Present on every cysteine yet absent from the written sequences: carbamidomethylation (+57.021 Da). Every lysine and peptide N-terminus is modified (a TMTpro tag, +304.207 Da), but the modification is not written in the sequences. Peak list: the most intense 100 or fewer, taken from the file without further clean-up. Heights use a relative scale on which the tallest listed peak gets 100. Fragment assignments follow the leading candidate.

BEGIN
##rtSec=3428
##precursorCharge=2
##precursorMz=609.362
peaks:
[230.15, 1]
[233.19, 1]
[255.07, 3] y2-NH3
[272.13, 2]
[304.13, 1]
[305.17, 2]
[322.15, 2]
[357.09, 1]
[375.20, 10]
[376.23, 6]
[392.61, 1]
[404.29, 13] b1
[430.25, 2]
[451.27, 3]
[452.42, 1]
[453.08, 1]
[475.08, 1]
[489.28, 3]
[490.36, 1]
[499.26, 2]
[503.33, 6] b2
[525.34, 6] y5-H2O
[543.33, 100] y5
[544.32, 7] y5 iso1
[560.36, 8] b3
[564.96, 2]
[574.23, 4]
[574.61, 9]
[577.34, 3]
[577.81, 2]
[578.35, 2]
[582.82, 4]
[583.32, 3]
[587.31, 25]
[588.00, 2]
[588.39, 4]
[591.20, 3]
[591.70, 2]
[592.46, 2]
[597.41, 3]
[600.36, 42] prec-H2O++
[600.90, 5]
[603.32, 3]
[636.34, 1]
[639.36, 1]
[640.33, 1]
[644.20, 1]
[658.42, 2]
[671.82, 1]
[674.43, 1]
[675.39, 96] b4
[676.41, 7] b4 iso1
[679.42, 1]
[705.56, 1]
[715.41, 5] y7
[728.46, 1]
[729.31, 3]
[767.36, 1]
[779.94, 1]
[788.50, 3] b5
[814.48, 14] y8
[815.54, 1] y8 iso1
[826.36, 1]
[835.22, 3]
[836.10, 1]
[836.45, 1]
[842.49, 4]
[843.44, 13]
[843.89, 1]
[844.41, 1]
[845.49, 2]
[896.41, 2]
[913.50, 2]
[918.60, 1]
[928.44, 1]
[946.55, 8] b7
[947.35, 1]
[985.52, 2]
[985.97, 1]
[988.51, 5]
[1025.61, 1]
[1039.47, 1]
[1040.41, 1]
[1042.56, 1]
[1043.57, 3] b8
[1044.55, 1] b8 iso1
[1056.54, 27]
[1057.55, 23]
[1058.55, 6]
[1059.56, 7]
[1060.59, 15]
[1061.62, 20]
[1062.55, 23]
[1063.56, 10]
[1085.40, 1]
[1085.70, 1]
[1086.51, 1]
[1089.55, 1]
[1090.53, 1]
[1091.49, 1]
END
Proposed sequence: VVGDIGTPR
Estimated confidence: 99%
Alternatives: none close
Chemical formula: C47[13C]7H93N13[15N]2O16
Explained intensity: 51%
Backbone bonds with an ion: 7 of 8
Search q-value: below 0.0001
From protein: Peptidase S45, penicillin amidase (KY5_0653c, A0A291Q1Q8)
Residues whose order the peaks leave open: G6-T7

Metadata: organism=Streptomyces formicae. Sample details: material: whole-cell biomass; medium: SFM agar; time: 5 days growth. Peptides were generated by digestion with trypsin. Tandem mass spectra were obtained on Orbitrap Eclipse by means of CID fragmentation. Expect fragment mass errors of up to 0.5 m/z.